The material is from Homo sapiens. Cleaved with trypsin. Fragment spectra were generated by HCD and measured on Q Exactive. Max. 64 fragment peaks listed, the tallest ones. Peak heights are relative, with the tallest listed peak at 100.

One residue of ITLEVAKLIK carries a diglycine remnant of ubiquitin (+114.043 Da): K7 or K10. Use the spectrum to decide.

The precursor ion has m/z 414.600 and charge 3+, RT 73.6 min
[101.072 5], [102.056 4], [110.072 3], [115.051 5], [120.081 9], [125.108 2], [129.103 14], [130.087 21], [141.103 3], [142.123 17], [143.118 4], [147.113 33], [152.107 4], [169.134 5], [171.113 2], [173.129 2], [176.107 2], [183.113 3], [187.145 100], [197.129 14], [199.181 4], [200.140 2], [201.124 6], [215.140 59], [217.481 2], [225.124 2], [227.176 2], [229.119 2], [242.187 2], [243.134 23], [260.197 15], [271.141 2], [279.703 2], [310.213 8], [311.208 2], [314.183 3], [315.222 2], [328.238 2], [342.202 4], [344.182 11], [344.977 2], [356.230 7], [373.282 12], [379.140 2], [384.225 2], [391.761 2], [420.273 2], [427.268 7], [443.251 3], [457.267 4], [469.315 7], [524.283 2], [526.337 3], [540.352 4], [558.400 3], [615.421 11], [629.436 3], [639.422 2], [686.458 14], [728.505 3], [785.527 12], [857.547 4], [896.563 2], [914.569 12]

The modified site is K7, giving ITLEVAK(+114.04)LIK. Checked against y1 at 147.113, y2 at 260.197 and y3 at 373.282: K7 fits, no fit for K10.

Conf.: 0.99
Labelled peaks: y3^2+ = 187.145, b2 = 215.140, y1 = 147.113, internal LE = 243.134, y1-NH3 = 130.087, y2 = 260.197, y5 = 686.458, y1-H2O = 129.103, b2-H2O = 197.129, y6 = 785.527, y3 = 373.282, y7 = 914.569, y4 = 615.421, internal TLE = 344.182, b3-H2O = 310.213, internal K(+114.04)LI = 469.315, internal K(+114.04)L = 356.230, internal AK(+114.04)L = 427.268, internal EV-CO = 201.124, internal LI-CO = 199.181, E immonium = 102.056, internal VA-CO = 143.118, b4 = 457.267, internal AK(+114.04)LI = 540.352, internal LEV = 342.202, internal VAK(+114.04)L = 526.337, internal TLEV = 443.251, internal AK(+114.04) = 314.183, internal EV = 229.119, y2-H2O = 242.187, internal LI = 227.176, internal VA = 171.113, internal K(+114.04)L-CO = 328.238, internal LE-H2O = 225.124, y7-H2O = 896.563